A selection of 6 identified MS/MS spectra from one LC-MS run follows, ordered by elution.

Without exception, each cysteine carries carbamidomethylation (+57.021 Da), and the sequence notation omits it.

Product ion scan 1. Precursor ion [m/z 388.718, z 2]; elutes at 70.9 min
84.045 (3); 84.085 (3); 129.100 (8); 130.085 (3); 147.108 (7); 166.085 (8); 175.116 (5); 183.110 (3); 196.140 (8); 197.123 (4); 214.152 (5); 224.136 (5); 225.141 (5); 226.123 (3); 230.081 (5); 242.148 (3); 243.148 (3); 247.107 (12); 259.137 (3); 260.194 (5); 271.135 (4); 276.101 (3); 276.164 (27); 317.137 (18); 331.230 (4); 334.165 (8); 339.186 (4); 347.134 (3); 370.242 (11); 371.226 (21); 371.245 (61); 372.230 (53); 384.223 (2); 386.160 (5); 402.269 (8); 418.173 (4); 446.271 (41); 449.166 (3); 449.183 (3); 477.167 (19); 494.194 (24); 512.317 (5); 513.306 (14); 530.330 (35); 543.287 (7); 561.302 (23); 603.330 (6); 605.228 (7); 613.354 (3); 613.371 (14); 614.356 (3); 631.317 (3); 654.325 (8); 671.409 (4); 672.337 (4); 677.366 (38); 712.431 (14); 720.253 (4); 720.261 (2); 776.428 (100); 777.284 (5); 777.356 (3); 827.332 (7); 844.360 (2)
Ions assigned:
- y2, 260.194
- y3, 331.230
- y4, 402.269
- y5, 530.330
- y6, 677.366
- y6++, 339.186
- b2, 247.107
- y1-H2O, 129.100
- y1-NH3, 130.085
- y5-NH3, 513.306
- p, 776.428
- Q-NH3 immonium, 84.045
Assignment: VM(+15.99)QAALK
Assignment confidence: 0.99
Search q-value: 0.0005
Source protein: Small ribosomal subunit protein uS3 (rpsC, P56010)
Species: Helicobacter pylori

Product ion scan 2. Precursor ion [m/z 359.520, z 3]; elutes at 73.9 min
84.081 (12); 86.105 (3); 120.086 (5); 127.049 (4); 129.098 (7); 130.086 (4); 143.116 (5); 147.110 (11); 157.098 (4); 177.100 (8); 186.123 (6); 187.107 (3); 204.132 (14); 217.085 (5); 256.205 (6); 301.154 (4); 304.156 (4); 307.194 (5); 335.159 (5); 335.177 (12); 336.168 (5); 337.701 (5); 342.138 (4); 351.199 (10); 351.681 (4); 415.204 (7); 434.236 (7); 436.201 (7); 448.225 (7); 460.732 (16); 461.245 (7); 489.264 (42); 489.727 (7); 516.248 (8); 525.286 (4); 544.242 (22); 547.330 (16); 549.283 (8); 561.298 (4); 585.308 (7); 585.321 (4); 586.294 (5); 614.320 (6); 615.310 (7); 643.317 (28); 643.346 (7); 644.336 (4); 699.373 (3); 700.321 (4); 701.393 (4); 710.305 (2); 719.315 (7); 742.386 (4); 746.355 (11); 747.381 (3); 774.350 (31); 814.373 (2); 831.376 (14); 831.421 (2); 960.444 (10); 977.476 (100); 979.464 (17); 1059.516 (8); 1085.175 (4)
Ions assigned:
- y2, 204.132
- y3, 335.177
- y4, 434.236
- y8++, 460.732
- y9, 977.476
- b2, 157.098
- b6, 643.317
- b7, 742.386
- y1-NH3, 130.086
- y2-H2O, 186.123
- y2-NH3, 187.107
- y9-NH3, 960.444
- int(GSRN), 415.204
- K-NH3 immonium, 84.081
Assignment: VGSRNEVMGK
Assignment confidence: 0.99
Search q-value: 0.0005

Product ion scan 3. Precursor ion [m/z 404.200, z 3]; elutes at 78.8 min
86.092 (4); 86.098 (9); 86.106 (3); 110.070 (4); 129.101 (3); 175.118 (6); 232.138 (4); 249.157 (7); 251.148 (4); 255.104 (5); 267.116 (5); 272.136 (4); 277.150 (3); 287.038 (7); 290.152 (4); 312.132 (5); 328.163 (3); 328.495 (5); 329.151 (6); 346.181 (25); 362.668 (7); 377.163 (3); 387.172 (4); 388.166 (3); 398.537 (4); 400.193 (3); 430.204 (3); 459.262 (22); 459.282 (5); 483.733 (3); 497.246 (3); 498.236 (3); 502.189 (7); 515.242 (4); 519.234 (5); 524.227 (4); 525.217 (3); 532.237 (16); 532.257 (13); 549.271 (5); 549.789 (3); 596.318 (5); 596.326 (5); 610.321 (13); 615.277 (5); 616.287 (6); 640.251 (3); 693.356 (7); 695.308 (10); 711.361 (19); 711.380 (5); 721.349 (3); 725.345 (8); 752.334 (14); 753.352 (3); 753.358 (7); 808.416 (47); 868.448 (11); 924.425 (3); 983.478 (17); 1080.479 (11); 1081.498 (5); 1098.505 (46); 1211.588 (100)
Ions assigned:
- y1, 175.118
- y3, 346.181
- y4, 459.262
- y5, 596.326
- y6, 711.361
- y8+++, 328.163
- b5, 615.277
- b6, 752.334
- y2-NH3, 272.136
- y3-NH3, 329.151
- y5-NH3++, 290.152
- y6-H2O, 693.356
- y9-NH3, 1080.479
- int(DDRD), 502.189
- L/I immonium, 86.098
- H immonium, 110.070
Assignment: IDDRDHLGNR
Assignment confidence: 0.99
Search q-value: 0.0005
Source protein: Bifunctional DNA-directed RNA polymerase subunit beta-beta' (rpoBC, O25806)
Species: Helicobacter pylori

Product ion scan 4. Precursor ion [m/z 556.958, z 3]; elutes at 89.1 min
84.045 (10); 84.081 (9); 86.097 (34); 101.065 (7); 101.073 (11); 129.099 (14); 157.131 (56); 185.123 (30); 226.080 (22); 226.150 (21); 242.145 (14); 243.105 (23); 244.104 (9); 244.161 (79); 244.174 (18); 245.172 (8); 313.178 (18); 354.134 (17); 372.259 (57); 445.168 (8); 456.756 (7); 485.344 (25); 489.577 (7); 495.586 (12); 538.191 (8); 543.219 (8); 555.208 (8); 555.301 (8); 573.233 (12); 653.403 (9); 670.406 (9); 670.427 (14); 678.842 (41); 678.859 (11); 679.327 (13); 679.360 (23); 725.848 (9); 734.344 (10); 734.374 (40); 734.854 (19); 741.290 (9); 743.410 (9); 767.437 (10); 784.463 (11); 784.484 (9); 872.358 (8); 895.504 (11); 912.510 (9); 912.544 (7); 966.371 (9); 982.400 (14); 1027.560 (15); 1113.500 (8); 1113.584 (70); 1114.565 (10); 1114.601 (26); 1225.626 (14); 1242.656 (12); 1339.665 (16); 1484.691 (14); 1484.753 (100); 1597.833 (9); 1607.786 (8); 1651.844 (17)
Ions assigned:
- y2, 244.161
- y3, 372.259
- y4, 485.344
- y6, 670.427
- y7, 784.463
- y8, 912.510
- y9, 1027.560
- y10, 1114.601
- y11, 1242.656
- y12++, 678.842
- y13, 1484.753
- y13+++, 495.586
- y14, 1597.833
- b10, 1113.500
- y6-NH3, 653.403
- y7-NH3, 767.437
- y8-NH3, 895.504
- y11-NH3, 1225.626
- y12-NH3, 1339.665
- y13-NH3++, 734.374
- a2, 157.131
- int(NQSD), 445.168
- Q-NH3 immonium, 84.045
- K-NH3 immonium, 84.081
- L/I immonium, 86.097
Assignment: ALQNQSDQNNAIKPK
Assignment confidence: 0.99
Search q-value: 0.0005

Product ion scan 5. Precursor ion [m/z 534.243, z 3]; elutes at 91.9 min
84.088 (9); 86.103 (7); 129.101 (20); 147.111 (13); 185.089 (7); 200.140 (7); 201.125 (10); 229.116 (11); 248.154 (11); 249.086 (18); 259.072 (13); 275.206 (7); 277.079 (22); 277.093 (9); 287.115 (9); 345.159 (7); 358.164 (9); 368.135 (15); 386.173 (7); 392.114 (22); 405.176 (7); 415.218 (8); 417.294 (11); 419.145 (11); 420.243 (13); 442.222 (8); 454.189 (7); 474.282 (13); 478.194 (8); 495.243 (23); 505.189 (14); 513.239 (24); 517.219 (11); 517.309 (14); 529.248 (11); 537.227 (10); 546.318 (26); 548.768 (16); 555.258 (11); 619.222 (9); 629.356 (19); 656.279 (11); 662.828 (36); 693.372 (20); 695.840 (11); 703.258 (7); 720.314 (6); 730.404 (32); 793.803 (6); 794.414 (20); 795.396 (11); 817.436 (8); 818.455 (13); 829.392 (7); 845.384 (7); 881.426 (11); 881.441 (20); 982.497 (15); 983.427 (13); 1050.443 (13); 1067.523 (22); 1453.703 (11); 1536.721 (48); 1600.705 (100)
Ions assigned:
- y1, 147.111
- y2, 275.206
- y5, 546.318
- y6, 693.372
- y7, 794.414
- y8, 881.441
- y9, 982.497
- y10++, 548.768
- y12++, 662.828
- y12+++, 442.222
- y13, 1453.703
- b3, 392.114
- b4, 505.189
- y1-H2O, 129.101
- b2-H2O, 259.072
- b6-NH3, 703.258
- a2, 249.086
- int(EDL), 358.164
Assignment: M(+15.99)EDLNTSTM(+15.99)EAAKK
Assignment confidence: 0.99
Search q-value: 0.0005
Source protein: Large ribosomal subunit protein uL11 (rplK, P66052)
Species: Helicobacter pylori

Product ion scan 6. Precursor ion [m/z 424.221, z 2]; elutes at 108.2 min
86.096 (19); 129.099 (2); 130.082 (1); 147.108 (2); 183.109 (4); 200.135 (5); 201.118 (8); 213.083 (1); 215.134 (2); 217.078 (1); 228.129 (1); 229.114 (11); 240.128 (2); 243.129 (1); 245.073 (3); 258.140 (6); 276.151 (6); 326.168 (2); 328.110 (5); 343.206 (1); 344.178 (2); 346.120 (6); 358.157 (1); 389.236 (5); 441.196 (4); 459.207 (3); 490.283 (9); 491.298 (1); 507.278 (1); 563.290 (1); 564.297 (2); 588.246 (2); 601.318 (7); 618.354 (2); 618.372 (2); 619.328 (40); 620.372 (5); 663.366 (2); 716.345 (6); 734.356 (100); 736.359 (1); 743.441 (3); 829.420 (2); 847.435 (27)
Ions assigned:
- y2, 276.151
- y3, 389.236
- y4, 490.283
- y5, 619.328
- y6, 734.356
- b2, 229.114
- b3, 358.157
- b4, 459.207
- y2-H2O, 258.140
- y5-H2O, 601.318
- y6-H2O, 716.345
- b4-H2O, 441.196
- a2, 201.118
- p, 847.435
- int(DE-CO), 217.078
- int(DE), 245.073
- int(ETL-H2O), 326.168
- int(DET-H2O), 328.110
- int(ETL), 344.178
- int(DET), 346.120
- L/I immonium, 86.096
Assignment: IDETLEK
Assignment confidence: 0.98
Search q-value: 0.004
Source protein: Outer membrane protein assembly factor BamD (bamD, O25930)
Species: Helicobacter pylori

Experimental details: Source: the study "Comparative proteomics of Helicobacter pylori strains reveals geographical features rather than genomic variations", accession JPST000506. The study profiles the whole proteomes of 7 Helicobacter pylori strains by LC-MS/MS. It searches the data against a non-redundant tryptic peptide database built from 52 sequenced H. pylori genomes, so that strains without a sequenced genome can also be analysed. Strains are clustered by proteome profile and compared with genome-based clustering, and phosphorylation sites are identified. Recorded for this sample: organism: Helicobacter pylori. The peptides come from proteins digested with trypsin.